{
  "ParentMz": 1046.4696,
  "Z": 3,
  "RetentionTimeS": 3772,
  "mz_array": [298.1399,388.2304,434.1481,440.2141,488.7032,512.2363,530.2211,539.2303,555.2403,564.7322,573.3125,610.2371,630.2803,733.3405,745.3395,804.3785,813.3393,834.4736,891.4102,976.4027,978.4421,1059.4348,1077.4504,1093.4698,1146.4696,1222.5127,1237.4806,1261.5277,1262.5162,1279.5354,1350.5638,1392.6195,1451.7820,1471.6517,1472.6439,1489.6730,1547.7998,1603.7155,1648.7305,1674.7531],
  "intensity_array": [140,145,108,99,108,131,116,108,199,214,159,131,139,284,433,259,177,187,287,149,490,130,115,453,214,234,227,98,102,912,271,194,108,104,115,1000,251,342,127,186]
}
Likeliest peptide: PAEAADSGNYTC[+57.0215]LLANPLGEDSSAC[+57.0215]NANVR [0.99]
Precursor mass error: +1.4 ppm | Share of listed intensity explained: 82% | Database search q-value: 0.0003 | From protein: Protein Obscurin (Obsc, A8DYP0) | Measured neutral mass: 3136.387 Da | Order taken from the database: P1-E3, S7-N9, N26-A27, N28-R30
Peak labels:
mz,ion
388.2304,y3
573.3125,y5
733.3405,y6
804.3785,y7
891.4102,y8
978.4421,y9
1093.4698,y10
1222.5127,y11
1279.5354,y12
1392.6195,y13
1489.6730,y14
745.3395,y14^2+
1603.7155,y15
1674.7531,y16
298.1399,b3
440.2141,b5
555.2403,b6
813.3393,b9
976.4027,b10
1077.4504,b11
1237.4806,b12
1350.5638,b13
1648.7305,b16
1261.5277,y12-H2O
1262.5162,y12-NH3
1471.6517,y14-H2O
1472.6439,y14-NH3
1059.4348,b11-H2O
512.2363,int(PLGED)

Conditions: This sample is of Drosophila melanogaster origin. Sample details: material: flight muscle. Protease: trypsin. Instrument: Q Exactive HF (fragmentation by HCD).